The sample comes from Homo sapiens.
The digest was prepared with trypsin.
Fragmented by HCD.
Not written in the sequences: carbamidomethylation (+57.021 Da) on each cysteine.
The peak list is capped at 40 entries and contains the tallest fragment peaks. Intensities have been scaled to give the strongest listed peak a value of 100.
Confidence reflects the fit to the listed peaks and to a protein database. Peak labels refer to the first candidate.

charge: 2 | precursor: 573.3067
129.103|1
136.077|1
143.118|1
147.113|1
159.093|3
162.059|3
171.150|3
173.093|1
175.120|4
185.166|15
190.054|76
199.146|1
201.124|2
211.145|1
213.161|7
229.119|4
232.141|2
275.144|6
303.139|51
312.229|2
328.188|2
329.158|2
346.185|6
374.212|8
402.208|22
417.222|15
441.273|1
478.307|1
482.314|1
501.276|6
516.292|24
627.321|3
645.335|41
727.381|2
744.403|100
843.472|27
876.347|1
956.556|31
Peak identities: 175.120 y1, 232.141 y2, 346.185 y3, 417.222 y4, 516.292 y5, 645.335 y6, 744.403 y7, 843.472 y8, 956.556 y9, 190.054 b1, 303.139 b2, 402.208 b3, 501.276 b4, 329.158 y3-17, 627.321 y6-18, 727.381 y7-17, 162.059 a1, 275.144 a2, 374.212 a3, 171.150 VV-28 internal, 185.166 LV-28 internal, 199.146 VV internal, 201.124 VE-28 internal, 213.161 LV internal, 229.119 VE internal, 312.229 LVV internal, 328.188 VVE internal, 441.273 LVVE internal
Candidates, best first:
  (ac)-M(ox)LVVEVANGR (near certain, 99%)
Formula: C48H84N14O16S; Share of listed intensity explained: 97%; From protein: tRNA-splicing endonuclease subunit Sen34 (TSEN34, Q9BSV6); Location: 1-10; Taxon: Homo sapiens; Observed mass: 1144.599 Da; Order not fixed by the main ion series: none